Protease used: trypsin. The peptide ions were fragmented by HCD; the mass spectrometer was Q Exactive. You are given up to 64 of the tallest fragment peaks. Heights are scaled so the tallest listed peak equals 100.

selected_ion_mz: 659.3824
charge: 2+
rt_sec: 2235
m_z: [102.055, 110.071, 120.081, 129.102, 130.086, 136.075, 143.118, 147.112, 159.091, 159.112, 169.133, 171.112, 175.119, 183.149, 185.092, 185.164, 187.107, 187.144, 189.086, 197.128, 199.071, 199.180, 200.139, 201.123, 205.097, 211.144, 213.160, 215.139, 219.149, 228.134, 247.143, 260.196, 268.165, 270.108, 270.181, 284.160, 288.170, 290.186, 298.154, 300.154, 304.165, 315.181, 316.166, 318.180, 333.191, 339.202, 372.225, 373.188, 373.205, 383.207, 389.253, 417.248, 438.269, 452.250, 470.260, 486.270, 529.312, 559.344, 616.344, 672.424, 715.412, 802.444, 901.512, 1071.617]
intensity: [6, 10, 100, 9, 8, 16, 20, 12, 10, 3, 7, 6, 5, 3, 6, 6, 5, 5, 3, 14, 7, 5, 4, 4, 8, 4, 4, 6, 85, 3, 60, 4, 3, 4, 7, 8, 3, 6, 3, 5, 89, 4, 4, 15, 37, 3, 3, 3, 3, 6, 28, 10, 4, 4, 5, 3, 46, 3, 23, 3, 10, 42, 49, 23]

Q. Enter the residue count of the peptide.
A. 12 residues.

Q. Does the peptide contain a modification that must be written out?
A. No modification to report.

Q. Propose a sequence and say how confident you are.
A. VFGIVSVSPVWK
Confidence in the match: 0.99

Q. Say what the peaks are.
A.
120.081	immonium F
304.165	b3
219.149	a2
247.143	b2
901.512	y8
529.312	y4
802.444	y7
333.191	y2
389.253	a4
1071.617	y10
616.344	y5
143.118	internal GI-CO
318.180	internal FGI
197.128	internal PV
147.112	y1
159.091	immonium W
715.412	y6
417.248	b4
129.102	y1-H2O
284.160	internal VSP
130.086	y1-NH3
205.097	internal FG
169.133	internal PV-CO
270.181	internal GIV
171.112	internal GI
383.207	internal PVW
185.092	internal SP
185.164	internal IV-CO
187.107	internal VS
316.166	y2-NH3
315.181	y2-H2O
213.160	internal IV
373.205	internal VSVS
159.112	internal VS-CO